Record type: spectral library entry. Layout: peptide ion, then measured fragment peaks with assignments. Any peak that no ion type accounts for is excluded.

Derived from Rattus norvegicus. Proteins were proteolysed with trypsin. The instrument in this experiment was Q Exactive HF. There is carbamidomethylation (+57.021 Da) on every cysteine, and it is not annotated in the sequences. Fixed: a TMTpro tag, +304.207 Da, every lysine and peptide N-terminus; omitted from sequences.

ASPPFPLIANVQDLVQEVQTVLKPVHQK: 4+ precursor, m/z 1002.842
120.081 13 immonium F
183.149 9 int. PL-CO
211.144 11 int. PL
305.215 9 intact tag
324.228 6 int. PLI
348.257 12 a1+
357.177 6 int. QDL
376.252 10 b1+
445.273 8 b2-H2O+
451.320 33 y1+
456.243 6 int. VQDL
463.284 24 b2+
560.337 7 b3+
579.380 9 y2+
657.388 7 b4+
716.437 18 y3+
776.463 11 a5+
804.457 100 b5+
901.511 50 b6+
912.559 59 y5+
986.599 8 a7+
1014.595 71 b7+
1127.679 47 b8+
1198.715 32 b9+
1312.757 9 b10+
1344.861 19 y6+
1411.828 30 b11+
1457.947 22 y7+
1557.010 12 y8+
1658.061 11 y9+
1786.121 17 y10+
1885.188 22 y11+
2014.232 23 y12+
2125.268 21 y13-NH3+
2142.289 32 y13+
2241.360 22 y14+
2354.437 10 y15+
2469.468 17 y16+
2580.506 15 y17-NH3+
2597.532 21 y17+
How sure: 0.99

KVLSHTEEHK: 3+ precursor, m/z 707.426
110.071 3 immonium H
305.214 5 intact tag
451.320 11 y1+
588.379 13 y2+
699.412 2 y3-H2O+
717.422 5 y3+
737.516 6 b1+
828.457 2 y4-H2O+
836.584 6 b2+
846.463 7 y4+
921.673 2 a3+
947.512 11 y5+
949.669 8 b3+
1036.700 7 b4+
1084.571 7 y6+
1145.764 5 a5+
1155.749 2 b5-H2O+
1171.603 7 y7+
1173.760 8 b5+
1256.802 4 b6-H2O+
1274.808 4 b6+
1284.685 4 y8+
1383.758 3 y9+
1385.840 2 b7-H2O+
1403.851 9 b7+
1504.897 3 a8+
1532.893 14 b8+
1641.956 4 a9+
1669.951 7 b9+
2120.262 100 parent+
How sure: 0.99

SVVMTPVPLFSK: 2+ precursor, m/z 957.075
120.081 11 immonium F
305.214 12 intact tag
392.246 20 b1+
451.320 27 y1+
491.315 22 b2+
538.352 19 y2+
590.383 35 b3+
685.421 18 y3+
721.424 43 b4+
804.460 9 b5-H2O+
822.471 56 b5+
895.557 100 y5+
948.070 9 parent-H2O++
1018.593 47 b7+
1091.679 63 y7+
1192.726 21 y8+
1323.767 16 y9+
1422.836 8 y10+
How sure: 0.99

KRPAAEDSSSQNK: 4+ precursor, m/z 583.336
216.098 9 int. SQ
305.214 28 intact tag
451.320 55 y1+
548.335 9 y2-NH3+
565.363 71 y2+
676.395 26 y3-NH3+
693.421 10 y3+
723.425 5 b8-H2O++
763.428 6 y4-NH3+
780.455 6 y4+
893.616 5 b2+
1359.791 7 b7-NH3+
1376.814 100 b7+
1463.847 53 b8+
1522.883 66 a9+
1532.867 51 b9-H2O+
1550.877 91 b9+
1609.918 53 a10+
1619.899 80 b10-H2O+
1637.912 63 b10+
1737.975 8 a11+
1765.970 27 b11+
1862.976 9 b12-NH3+
How sure: 0.99